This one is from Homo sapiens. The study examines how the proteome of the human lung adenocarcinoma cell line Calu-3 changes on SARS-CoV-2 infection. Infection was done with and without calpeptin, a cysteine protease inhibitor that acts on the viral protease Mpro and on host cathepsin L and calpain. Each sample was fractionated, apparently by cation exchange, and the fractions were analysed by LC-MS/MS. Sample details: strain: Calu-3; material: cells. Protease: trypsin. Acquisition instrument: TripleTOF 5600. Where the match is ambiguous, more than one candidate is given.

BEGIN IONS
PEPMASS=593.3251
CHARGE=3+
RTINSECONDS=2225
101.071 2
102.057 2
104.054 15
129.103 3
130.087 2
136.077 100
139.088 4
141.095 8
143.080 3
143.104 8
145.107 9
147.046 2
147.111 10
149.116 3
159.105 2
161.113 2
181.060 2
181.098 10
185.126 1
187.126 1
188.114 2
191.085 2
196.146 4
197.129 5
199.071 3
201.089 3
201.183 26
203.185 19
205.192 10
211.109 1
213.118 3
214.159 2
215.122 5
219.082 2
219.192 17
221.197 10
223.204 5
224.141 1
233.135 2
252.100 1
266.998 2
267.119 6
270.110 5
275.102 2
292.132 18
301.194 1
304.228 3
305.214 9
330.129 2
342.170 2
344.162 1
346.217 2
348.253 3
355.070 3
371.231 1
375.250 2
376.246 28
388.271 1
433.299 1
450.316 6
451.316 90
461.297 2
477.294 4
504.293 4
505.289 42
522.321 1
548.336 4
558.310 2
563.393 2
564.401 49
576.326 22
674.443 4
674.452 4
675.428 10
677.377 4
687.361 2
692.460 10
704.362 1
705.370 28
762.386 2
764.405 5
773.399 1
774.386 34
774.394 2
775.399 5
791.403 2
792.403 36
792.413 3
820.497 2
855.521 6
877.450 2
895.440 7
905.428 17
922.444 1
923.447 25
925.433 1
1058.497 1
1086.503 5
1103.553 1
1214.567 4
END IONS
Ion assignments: 101.071 [imm. Q] | 104.054 [imm. M] | 136.077 [imm. Y] | 305.214 [tag ion] | 330.129 [internal-EAE] | 348.253 [a_1] | 376.246 [b_1] | 451.316 [y_1] | 477.294 [a_2] | 505.289 [b_2] | 548.336 [a_3] | 558.310 [b_3-H2O] | 564.401 [y_2] | 576.326 [b_3] | 674.452 [y_3-H2O] | 675.428 [y_3-NH3] | 677.377 [a_4] | 687.361 [b_4-H2O] | 692.460 [y_3] | 705.370 [b_4] | 764.405 [a_5] | 774.394 [b_5-H2O] | 792.403 [b_5] | 855.521 [y_4] | 895.440 [a_6] | 905.428 [b_6-H2O] | 923.447 [b_6] | 1086.503 [b_7] | 1214.567 [b_8]
Proposed peptide: [iTRAQ8plex]-AEAESMYQIK[iTRAQ8plex]
Conf.: 99%
Formula: C64[13C]14H128N18[15N]2O24S | Calculated mass: 1776.9541 Da | Explained intensity: 62% | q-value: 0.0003 | Precursor neutral mass: 1776.953 Da | Order not shown by the fragments: none